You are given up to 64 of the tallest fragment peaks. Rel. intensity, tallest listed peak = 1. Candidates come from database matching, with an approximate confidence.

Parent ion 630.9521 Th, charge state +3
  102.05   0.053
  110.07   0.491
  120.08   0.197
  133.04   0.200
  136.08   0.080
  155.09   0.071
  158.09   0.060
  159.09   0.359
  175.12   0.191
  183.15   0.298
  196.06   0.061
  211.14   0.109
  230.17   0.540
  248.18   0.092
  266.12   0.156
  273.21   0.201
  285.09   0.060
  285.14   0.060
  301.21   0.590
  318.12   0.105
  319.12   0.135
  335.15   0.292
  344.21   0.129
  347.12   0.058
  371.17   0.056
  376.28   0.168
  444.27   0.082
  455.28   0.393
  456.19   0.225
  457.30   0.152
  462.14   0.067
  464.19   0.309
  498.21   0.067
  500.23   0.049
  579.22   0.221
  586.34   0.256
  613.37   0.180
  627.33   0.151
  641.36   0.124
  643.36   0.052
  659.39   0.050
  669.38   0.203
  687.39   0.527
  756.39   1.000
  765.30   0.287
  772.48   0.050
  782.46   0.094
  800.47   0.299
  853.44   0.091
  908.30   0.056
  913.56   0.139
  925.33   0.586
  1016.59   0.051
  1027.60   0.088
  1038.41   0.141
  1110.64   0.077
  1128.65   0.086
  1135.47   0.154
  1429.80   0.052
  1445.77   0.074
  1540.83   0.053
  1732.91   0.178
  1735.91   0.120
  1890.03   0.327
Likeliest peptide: (+229.16)-APGWDPLC(+57.02)WDEC(+57.02)R (99%)
Modifications: a TMT 6/10/11-plex tag on the N-terminus, carbamidomethylation on C8 and carbamidomethylation on C12
Elemental formula: C80[13C]4H120N21[15N]O24S2
Calculated mass: 1889.8392 Da
Intensity explained: 59%
Bonds covered: 11 of 12
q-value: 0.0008
Neutral mass: 1889.834 Da
Order not shown by the fragments: P2-G3
Peak annotations: immonium E = 102.05 | immonium C(cam) = 133.04 | y1-17 = 158.09 | immonium W = 159.09 | y1 = 175.12 | int(PL-28) = 183.15 | int(PL) = 211.14 | intact tag = 230.17 | a1 = 273.21 | b1 = 301.21 | y2-17 = 318.12 | int(C(+57.02)W-28) = 319.12 | y2 = 335.15 | int(C(+57.02)W) = 347.12 | int(PLC(+57.02)) = 371.17 | b3 = 455.28 | int(PGWD) = 456.19 | int(C(+57.02)WD) = 462.14 | y3 = 464.19 | y4 = 579.22 | a4 = 613.37 | b4 = 641.36 | b5 = 756.39 | y5 = 765.30 | b6 = 853.44 | y6-17 = 908.30 | y6 = 925.33 | y7 = 1038.41 | y8 = 1135.47

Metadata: Sample: Homo sapiens. Digested with trypsin. These spectra were measured on Q Exactive HF-X. Fragment m/z values are singly charged equivalents where a charge could be assigned, and as recorded otherwise.